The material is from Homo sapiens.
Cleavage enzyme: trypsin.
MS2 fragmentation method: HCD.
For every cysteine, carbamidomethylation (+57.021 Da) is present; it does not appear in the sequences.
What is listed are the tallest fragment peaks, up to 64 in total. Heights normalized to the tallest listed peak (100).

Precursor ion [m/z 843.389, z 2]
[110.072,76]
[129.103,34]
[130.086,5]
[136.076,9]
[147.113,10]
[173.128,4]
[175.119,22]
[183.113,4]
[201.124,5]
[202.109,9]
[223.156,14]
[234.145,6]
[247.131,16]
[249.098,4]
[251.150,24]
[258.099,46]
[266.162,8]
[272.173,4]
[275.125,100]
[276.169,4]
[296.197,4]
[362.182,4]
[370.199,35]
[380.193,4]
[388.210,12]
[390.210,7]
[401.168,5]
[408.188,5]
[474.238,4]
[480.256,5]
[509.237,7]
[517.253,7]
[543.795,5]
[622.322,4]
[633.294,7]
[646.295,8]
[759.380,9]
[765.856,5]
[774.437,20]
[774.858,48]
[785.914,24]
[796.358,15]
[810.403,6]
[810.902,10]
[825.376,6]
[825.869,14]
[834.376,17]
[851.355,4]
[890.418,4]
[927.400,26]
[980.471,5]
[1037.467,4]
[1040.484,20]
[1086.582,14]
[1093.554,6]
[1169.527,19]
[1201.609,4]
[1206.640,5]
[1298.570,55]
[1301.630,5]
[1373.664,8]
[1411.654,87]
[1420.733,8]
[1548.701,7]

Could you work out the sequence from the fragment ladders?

The precursor's neutral mass is 1684.763 Da, given m/z 843.389 and charge 2+.

y series, C-terminal residue first, counted from water plus a proton (19.018):
y1 175.119: +156.101 = R
y2 276.169: +101.050 = T
y3 390.210: +114.041 = N
y5 633.294: +243.084 = a gap (could be D + Q, or E + N, or G + W, in either order)
y6 796.358: +163.064 = Y
y7 927.400: +131.042 = M
y8 1040.484: +113.084 = L/I
y9 1169.527: +129.043 = E
y10 1298.570: +129.043 = E
y11 1411.654: +113.084 = L/I
y12 1548.701: +137.047 = H
Delta (MH+ - last y): 137.07 = H

For the b series, read from the N-terminus and start from a proton (1.007):
b2 275.125: +274.118 = maybe H + H
b3 388.210: +113.085 = L/I
b4 517.253: +129.043 = E
b5 646.295: +129.042 = E
b6 759.380: +113.085 = L/I
b7 890.418: +131.038 = M

Result: HHLEELMY(243.084 Da)NTR, incomplete where a mass is shown. Read L as L or I.

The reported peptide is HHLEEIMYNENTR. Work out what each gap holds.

Gap 243.084 -> NE (243.086)
Its calculated mass is 1684.763 Da, and the precursor gives 1684.763.

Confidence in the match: near certain, 99%
Fragment matches: 110.07 -> immonium H, 136.08 -> immonium Y, 175.12 -> y1, 223.16 -> int(HL-CO), 247.13 -> a2, 251.15 -> int(HL), 275.13 -> b2, 276.17 -> y2, 370.20 -> b3-H2O, 380.19 -> b6++, 388.21 -> b3, 390.21 -> y3, 509.24 -> int(HLEE), 517.25 -> b4, 633.29 -> y5, 646.30 -> b5, 759.38 -> b6, 765.86 -> y12-H2O++, 774.86 -> y12++, 796.36 -> y6, 834.38 -> p-H2O++, 890.42 -> b7, 927.40 -> y7, 1040.48 -> y8, 1169.53 -> y9, 1298.57 -> y10, 1411.65 -> y11, 1548.70 -> y12